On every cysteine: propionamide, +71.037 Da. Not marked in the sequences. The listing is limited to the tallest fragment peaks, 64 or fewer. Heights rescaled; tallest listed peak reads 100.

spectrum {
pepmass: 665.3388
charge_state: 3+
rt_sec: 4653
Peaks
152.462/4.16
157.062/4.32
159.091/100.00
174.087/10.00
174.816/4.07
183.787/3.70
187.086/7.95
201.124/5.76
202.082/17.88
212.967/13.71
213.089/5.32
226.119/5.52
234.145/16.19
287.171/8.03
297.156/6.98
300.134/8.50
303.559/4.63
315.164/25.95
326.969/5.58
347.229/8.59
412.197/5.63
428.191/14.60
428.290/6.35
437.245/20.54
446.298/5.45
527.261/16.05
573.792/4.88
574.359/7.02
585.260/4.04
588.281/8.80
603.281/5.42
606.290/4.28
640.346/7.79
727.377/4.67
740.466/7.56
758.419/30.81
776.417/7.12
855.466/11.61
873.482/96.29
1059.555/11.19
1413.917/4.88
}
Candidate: NSLFGSVETWPW[Oxidation]QVLSK (fair, 75%)
Observed mass: 1992.995 Da
Annotation: 234.15 y2; 347.23 y3; 446.30 y4; 574.36 y5; 776.42 y6; 873.48 y7; 437.25 y7++; 1059.56 y8; 202.08 b2; 315.16 b3; 606.29 b6; 428.29 y4-H2O; 758.42 y6-H2O; 855.47 y7-H2O; 297.16 b3-H2O; 588.28 b6-H2O; 174.09 a2; 287.17 a3; 201.12 internal SL; 300.13 internal PW[Oxidation]; 428.19 internal PW[Oxidation]Q; 527.26 internal PW[Oxidation]QV; 640.35 internal PW[Oxidation]QVL; 727.38 internal PW[Oxidation]QVLS; 159.09 Imm-W

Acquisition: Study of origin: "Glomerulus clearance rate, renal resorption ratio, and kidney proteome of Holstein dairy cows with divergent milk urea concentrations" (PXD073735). Organism(s): Bos taurus. Sample conditions: strain: German Holstein; material: kidney cortex and medulla; medium: total mixed ration, 15% crude protein. The peptides result from digestion with trypsin. Data acquired on Q Exactive HF.